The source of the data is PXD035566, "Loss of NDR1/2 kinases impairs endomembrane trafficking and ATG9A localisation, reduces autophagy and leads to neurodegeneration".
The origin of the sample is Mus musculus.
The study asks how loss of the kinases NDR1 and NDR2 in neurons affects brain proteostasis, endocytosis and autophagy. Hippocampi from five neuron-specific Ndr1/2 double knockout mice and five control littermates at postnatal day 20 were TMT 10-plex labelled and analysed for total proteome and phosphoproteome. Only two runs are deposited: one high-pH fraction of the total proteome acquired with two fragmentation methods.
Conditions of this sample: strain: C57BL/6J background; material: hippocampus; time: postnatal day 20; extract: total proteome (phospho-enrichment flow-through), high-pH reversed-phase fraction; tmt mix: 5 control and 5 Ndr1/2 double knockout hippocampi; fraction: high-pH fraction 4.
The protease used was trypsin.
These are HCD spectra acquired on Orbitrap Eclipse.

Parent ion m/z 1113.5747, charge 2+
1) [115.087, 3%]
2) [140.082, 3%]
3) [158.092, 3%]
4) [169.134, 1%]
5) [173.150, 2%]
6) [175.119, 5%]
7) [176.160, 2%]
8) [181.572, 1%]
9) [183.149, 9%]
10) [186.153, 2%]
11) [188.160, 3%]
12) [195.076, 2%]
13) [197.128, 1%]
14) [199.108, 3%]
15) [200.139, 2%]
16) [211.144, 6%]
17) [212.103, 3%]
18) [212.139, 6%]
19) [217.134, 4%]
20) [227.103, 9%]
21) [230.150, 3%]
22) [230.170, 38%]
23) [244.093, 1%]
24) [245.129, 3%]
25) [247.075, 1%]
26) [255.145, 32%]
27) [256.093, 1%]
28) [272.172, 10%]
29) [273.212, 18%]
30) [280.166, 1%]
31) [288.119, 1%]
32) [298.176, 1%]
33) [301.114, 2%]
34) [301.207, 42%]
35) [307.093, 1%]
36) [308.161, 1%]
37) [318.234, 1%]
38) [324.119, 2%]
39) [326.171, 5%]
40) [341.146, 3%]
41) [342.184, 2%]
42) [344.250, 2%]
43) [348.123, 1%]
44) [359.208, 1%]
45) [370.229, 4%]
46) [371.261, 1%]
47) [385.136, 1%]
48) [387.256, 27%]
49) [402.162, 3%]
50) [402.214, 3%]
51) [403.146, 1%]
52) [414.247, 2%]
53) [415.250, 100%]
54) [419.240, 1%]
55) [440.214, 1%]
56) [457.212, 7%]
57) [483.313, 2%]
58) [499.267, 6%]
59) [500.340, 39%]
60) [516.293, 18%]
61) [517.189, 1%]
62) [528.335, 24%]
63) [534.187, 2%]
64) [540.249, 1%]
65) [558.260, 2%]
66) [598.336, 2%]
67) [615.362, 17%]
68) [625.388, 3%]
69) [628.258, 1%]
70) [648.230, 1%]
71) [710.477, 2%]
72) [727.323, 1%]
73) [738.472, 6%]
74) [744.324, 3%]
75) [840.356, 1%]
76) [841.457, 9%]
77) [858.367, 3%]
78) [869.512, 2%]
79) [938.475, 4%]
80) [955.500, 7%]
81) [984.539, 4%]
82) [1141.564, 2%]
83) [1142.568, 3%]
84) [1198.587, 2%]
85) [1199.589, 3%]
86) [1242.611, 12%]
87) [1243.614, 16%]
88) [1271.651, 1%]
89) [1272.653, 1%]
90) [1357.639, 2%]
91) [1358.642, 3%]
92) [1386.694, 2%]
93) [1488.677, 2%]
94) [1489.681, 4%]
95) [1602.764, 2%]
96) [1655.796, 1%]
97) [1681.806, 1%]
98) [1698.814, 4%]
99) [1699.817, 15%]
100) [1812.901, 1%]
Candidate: [+229.1629]-ANIPIMDTGENPEVPFPR
How sure: 0.99
Next best: none close
Formula: C96[13C]4H157N24[15N]O30S | Calculated mass: 2225.1353 Da | Share of listed intensity explained: 85% | Bonds covered: 15 of 17 | Organism: Mus musculus | Measured neutral mass: 2225.135 Da | Order taken from the database: G9-E10, P12-E13
Annotation:
- 175.119: y1
- 272.172: y2
- 419.240: y3
- 516.293: y4
- 615.362: y5
- 841.457: y7
- 955.500: y8
- 1141.564: y10
- 1242.611: y11
- 1357.639: y12
- 1488.677: y13
- 1698.814: y15
- 301.207: b1
- 415.250: b2
- 528.335: b3
- 625.388: b4
- 738.472: b5
- 869.512: b6
- 984.539: b7
- 1271.651: b10
- 158.092: y1-NH3
- 255.145: y2-NH3
- 402.214: y3-NH3
- 499.267: y4-NH3
- 598.336: y5-NH3
- 938.475: y8-NH3
- 273.212: a1
- 387.256: a2
- 500.340: a3
- 710.477: a5
- 169.134: internal VP-CO
- 183.149: internal IP-CO
- 197.128: internal VP
- 199.108: internal PE-CO
- 211.144: internal IP
- 212.103: internal NP
- 217.134: internal PF-CO
- 227.103: internal PE
- 244.093: internal EN
- 245.129: internal PF
- 247.075: internal MD
- 288.119: internal TGE
- 301.114: internal GEN
- 308.161: internal PEV-H2O
- 326.171: internal PEV
- 341.146: internal ENP
- 342.184: internal PIM
- 348.123: internal MDT
- 402.162: internal TGEN
- 403.146: internal DTGE
- 440.214: internal NPEV
- 457.212: internal PIMD
- 558.260: internal PIMDT
- 230.170: cleaved tag
- 1142.568: y10 iso1
- 1243.614: y11 iso1
- 1272.653: b10 iso1
- 1358.642: y12 iso1